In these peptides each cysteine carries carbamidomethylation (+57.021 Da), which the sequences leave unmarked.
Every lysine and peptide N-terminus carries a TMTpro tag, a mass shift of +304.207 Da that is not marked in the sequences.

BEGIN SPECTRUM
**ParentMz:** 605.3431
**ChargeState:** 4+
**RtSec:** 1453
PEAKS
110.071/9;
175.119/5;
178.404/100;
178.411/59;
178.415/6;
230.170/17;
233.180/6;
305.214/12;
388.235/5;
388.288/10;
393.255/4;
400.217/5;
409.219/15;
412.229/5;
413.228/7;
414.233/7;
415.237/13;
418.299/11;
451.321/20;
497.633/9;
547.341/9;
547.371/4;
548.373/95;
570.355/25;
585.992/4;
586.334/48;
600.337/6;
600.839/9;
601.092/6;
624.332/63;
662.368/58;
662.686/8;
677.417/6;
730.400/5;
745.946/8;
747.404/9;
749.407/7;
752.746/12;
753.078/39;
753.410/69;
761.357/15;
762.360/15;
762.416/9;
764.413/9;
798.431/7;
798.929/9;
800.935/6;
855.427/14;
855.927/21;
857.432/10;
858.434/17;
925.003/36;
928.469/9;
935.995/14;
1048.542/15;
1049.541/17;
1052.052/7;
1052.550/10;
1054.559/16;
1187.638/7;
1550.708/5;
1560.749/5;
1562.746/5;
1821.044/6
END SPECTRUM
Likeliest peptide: LEDHEYKPLDPK with a sodium ion in place of a proton (+21.982 Da); the site is not settled, high, 90%
Protein: Calcium homeostasis endoplasmic reticulum protein (CHERP, Q8IWX8) | Measured neutral mass: 2417.343 Da
Annotation: 110.071 [imm. H], 305.214 [tag ion], 400.217 [b4++], 418.299 [b1+], 451.321 [y1+], 497.633 [y7+++], 547.341 [b2+], 548.373 [y2+], 586.334 [y9+++], 600.839 [parent-H2O++++], 601.092 [parent-H2O++++ iso1], 624.332 [b10+++], 662.368 [b3+], 745.946 [y7++], 753.410 [b7-H2O++], 762.416 [b7++], 928.469 [b5+], 935.995 [b10++]

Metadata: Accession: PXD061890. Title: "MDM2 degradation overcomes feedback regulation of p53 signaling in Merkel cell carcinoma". The sample derives from Homo sapiens. The study tests whether degrading MDM2 (KTX-049, KT-253) activates p53 more potently than inhibiting it (DS-3032) in Merkel cell carcinoma. In this dataset, virus-positive MCC cell lines MKL-1 and WaGa were treated in triplicate with DMSO, KTX-049 or DS-3032 for 1 or 24 h. Their proteomes were profiled by TMT multiplexing, with each run being one fraction of a cell-line plex. Protease for the digest: trypsin. For these measurements the instrument was Orbitrap Fusion Lumos and fragmentation was done by HCD.